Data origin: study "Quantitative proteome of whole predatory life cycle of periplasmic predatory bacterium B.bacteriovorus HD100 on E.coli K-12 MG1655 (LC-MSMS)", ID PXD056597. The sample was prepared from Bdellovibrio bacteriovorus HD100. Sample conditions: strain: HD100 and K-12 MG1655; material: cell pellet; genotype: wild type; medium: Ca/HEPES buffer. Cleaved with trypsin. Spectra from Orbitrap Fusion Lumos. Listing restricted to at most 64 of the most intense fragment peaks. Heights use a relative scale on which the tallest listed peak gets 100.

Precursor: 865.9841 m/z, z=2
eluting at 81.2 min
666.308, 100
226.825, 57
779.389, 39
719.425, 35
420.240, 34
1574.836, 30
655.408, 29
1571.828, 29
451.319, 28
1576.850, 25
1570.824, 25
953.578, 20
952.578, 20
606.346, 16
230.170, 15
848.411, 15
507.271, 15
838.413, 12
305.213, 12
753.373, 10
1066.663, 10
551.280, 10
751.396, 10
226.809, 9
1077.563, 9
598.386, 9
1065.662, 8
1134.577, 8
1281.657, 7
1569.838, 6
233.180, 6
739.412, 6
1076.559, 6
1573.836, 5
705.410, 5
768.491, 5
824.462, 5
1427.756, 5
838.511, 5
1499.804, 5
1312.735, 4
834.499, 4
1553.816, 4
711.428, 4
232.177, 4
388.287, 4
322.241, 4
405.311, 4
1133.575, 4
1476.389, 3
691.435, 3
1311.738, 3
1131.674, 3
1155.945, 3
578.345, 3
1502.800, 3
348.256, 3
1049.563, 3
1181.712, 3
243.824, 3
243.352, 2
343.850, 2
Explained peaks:
m/z 666.31: b3
m/z 779.39: b4
m/z 420.24: b1
m/z 655.41: y3
m/z 451.32: y1
m/z 953.58: y6 13C
m/z 952.58: y6
m/z 848.41: b5-H2O
m/z 305.21: cleaved tag
m/z 1066.66: y7 13C
m/z 551.28: b2
m/z 751.40: a4
m/z 598.39: y2
m/z 1065.66: y7
m/z 1076.56: b7
m/z 768.49: y4
m/z 1312.74: y9 13C
m/z 1133.58: b8
m/z 1311.74: y9
Interpretation: [TMTpro]-DMDISPLGFK[TMTpro] (99%)
PTMs: a TMTpro tag on the N-terminus and a TMTpro tag on K10
Formula: C66[13C]14H129N13[15N]4O22S
Calculated monoisotopic mass: 1729.9570 Da
Error: -1.9 ppm
Cleavages seen: 8 of 9
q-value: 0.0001
From protein: Putative MTA/SAH nucleosidase (Bd0846, Q6MPK6)
Location: 74-83
Protein's organism: Bdellovibrio bacteriovorus
Precursor neutral mass: 1729.954 Da
Order not fixed by the main ion series: S5-P6